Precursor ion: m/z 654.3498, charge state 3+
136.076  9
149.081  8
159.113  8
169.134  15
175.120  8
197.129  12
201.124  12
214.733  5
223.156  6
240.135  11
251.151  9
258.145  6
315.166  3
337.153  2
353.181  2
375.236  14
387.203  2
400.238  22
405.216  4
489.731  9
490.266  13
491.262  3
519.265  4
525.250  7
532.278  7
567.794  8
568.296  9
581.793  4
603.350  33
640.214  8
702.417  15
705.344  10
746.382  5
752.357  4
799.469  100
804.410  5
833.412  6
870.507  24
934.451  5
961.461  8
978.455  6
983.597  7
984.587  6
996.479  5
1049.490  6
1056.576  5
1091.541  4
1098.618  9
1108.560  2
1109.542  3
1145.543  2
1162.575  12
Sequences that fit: {"KEFSENKDIAPVIDVTR": "near certain"}
Modified residues: none; Monoisotopic mass: 1960.0266 Da; Cleavages seen: 11 of 16; Taxon: Plasmodium falciparum; Neutral mass: 1960.028 Da
Peak assignments: 169.134 int PV-CO; 175.120 y1; 197.129 int PV; 201.124 int VT; 240.135 b2-H2O; 258.145 b2; 375.236 y3; 387.203 b3-H2O; 400.238 y7^2+; 405.216 b3; 489.731 b8^2+; 490.266 y4; 581.793 b10^2+; 603.350 y5; 702.417 y6; 799.469 y7; 870.507 y8; 978.455 b8; 983.597 y9; 1091.541 b9; 1098.618 y10; 1145.543 b10-NH3; 1162.575 b10

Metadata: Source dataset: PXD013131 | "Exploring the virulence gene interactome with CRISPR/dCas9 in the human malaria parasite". Species: Plasmodium falciparum 3D7. Experimental condition: strain: 3D7. The enzyme used for digestion was trypsin. Which instrument and fragmentation? Q Exactive HF-X and HCD.